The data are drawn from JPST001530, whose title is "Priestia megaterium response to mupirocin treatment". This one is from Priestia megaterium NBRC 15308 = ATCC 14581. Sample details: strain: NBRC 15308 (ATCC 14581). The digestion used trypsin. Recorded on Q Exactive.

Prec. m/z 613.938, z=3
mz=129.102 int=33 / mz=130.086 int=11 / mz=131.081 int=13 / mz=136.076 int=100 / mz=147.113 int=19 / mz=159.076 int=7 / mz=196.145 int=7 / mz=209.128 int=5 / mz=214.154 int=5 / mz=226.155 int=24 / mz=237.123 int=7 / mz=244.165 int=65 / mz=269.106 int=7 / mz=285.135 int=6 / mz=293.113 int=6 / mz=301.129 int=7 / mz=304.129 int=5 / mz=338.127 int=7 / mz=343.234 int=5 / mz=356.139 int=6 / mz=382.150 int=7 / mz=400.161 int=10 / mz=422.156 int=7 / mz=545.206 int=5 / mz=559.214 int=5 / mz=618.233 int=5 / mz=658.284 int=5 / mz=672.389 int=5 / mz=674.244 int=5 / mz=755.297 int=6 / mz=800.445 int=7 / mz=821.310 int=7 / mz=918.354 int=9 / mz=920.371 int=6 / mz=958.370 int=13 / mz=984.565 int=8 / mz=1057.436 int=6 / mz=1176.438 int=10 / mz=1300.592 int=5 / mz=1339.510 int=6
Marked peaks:
ion	m/z
y(1)	147.113
y(2)	244.165
y(3)	343.234
y(10)	1300.592
b(2)	159.076
y(1)-H2O	129.102
y(1)-NH3	130.086
y(2)-H2O	226.155
b(3)-H2O	304.129
a(2)	131.081
internal-MH	269.106
internal-HF	285.135
internal-YE	293.113
internal-HY	301.129
internal-SMH-H2O	338.127
internal-SMH	356.139
internal-HFD	400.161
internal-YEE	422.156
internal-HYEE	559.214
Y immonium	136.076
Hits:
* GTYSMHFDHYEEVPK [90%]
Mods: none; Bonds covered: 5 of 14; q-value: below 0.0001; From protein: Elongation factor G (fusA, A0A0B6ALB8); Location: 665-679; Order not fixed by the main ion series: G1-T2, Y3-M5, H6-E12